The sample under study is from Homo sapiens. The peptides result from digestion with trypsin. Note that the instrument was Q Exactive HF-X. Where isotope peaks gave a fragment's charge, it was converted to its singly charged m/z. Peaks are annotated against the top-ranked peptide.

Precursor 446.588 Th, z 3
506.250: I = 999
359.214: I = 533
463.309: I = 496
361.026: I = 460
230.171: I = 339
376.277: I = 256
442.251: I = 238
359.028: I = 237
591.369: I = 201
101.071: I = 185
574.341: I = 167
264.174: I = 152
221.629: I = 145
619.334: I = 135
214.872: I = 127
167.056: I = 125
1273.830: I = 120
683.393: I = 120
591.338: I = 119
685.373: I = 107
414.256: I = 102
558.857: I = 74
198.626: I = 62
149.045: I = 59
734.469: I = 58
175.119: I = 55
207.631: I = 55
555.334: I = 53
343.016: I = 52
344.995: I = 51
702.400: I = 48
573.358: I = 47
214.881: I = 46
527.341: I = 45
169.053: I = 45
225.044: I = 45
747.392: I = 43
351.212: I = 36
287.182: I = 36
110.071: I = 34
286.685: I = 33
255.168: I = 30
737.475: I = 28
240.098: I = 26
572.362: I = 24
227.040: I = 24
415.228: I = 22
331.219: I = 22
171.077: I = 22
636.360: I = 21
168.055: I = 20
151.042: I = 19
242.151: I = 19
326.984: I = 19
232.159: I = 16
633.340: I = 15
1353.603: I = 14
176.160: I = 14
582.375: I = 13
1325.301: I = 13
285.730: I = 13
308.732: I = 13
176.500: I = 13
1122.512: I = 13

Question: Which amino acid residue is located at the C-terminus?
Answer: Lysine, K.

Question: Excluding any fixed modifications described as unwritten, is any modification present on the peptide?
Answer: Yes. To be listed: a TMT 6/10/11-plex tag on the N-terminus, oxidation on M2 and a TMT 6/10/11-plex tag on K7.

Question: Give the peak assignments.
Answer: 101.07 -> immonium Q; 230.17 -> tag ion; 232.16 -> y2²⁺; 242.15 -> internal LQ; 287.18 -> y3-H2O²⁺; 331.22 -> a1; 351.21 -> y4-H2O²⁺; 359.21 -> b1; 376.28 -> y1; 442.25 -> b2-CH4SO; 463.31 -> y2; 506.25 -> b2; 555.33 -> b3-CH4SO; 573.36 -> y3-H2O; 574.34 -> y3-NH3; 591.34 -> a3; 591.37 -> y3; 619.33 -> b3; 683.39 -> b4-CH4SO; 702.40 -> y4-NH3; 747.39 -> b4

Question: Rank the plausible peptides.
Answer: [TMT6plex]-EM[Oxidation]LQQSK[TMT6plex] (prob. 0.99)

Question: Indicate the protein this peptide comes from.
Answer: Heat shock protein HSP 90-alpha (HSP90AA1, P07900), residues 401 to 407; number of other genes with the same peptide: 2.

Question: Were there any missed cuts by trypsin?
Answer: Missed cleavages: none.